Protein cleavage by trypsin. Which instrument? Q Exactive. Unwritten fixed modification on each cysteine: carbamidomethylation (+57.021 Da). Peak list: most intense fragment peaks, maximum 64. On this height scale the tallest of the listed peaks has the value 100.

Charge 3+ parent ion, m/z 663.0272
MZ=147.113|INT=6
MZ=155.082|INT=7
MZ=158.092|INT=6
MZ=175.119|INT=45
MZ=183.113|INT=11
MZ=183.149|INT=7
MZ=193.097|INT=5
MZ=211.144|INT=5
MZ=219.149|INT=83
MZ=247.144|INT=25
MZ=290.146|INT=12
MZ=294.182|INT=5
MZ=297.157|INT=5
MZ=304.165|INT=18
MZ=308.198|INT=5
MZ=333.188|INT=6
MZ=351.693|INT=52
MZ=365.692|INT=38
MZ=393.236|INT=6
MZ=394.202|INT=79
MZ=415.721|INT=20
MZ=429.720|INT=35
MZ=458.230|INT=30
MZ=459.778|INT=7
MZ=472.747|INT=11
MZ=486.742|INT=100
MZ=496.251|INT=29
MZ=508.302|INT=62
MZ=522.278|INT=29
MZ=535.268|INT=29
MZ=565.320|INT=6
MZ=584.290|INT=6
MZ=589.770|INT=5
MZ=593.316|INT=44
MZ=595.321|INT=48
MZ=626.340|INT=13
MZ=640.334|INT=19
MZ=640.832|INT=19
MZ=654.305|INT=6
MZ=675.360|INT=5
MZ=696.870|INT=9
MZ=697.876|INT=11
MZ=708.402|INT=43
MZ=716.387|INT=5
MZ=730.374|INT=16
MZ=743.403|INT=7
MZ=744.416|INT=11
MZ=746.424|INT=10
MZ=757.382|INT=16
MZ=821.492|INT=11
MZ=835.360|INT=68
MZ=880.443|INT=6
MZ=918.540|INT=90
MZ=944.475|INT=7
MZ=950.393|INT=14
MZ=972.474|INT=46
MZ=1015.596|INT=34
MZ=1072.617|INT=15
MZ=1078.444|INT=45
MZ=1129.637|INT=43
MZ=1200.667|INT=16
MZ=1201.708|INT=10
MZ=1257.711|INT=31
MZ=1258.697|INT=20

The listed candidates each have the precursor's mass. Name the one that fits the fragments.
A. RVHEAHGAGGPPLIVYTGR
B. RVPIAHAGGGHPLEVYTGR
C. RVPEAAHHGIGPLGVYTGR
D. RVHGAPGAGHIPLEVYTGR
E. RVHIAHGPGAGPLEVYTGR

A = RVHEAHGAGGPPLIVYTGR.

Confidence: 99%
Fragment assignments: 155.082 internal-GP, 158.092 y1-NH3, 175.119 y1, 183.149 internal-PL-CO, 211.144 internal-PL, 297.157 b5++, 308.198 internal-PPL, 333.188 y3, 365.692 b6++, 393.236 b3, 394.202 b7++, 429.720 b8++, 458.230 b9++, 459.778 y8++, 486.742 b10++, 496.251 y4, 508.302 y9++, 522.278 b4, 535.268 b11++, 565.320 y11++, 593.316 b5, 595.321 y5, 640.334 b13++, 640.832 b13++ 13C, 697.876 y14++, 708.402 y6, 730.374 b6, 821.492 y7, 918.540 y8, 944.475 a10, 972.474 b10, 1015.596 y9, 1072.617 y10, 1129.637 y11, 1200.667 y12
Probably co-isolated: FVGADPMTSEDR [z=2] - 247.144 b2, 290.146 y2, 304.165 b3, 835.360 y7, 950.393 y8, 1078.444 y10